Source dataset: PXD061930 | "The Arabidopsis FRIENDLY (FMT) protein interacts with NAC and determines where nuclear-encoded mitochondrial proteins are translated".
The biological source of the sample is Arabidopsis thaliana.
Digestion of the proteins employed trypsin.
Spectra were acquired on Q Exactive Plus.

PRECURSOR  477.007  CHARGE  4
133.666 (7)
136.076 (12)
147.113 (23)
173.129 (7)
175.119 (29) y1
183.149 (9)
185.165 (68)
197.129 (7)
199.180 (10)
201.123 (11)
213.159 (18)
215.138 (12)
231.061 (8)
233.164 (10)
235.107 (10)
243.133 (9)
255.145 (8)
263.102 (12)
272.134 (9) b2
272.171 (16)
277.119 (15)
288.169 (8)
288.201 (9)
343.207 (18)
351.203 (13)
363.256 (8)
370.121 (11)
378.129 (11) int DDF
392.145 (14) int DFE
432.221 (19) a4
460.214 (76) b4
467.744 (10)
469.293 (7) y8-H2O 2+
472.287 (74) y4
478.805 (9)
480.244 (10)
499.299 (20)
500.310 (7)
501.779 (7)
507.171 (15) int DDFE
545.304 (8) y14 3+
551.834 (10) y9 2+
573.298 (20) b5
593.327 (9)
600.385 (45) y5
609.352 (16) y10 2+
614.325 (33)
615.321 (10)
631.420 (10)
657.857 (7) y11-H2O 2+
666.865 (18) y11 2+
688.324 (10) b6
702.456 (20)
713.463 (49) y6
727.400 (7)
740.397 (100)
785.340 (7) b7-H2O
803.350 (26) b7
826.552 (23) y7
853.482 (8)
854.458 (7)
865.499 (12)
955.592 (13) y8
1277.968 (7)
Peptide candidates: {"DRTSIDDFEIIKPISR": "99%"}
Elemental formula: C83H137N23O28 | Explained intensity: 45% | Observed mass: 1903.999 Da | Order not fixed by the main ion series: D1-R2, T3-S4, P13-S15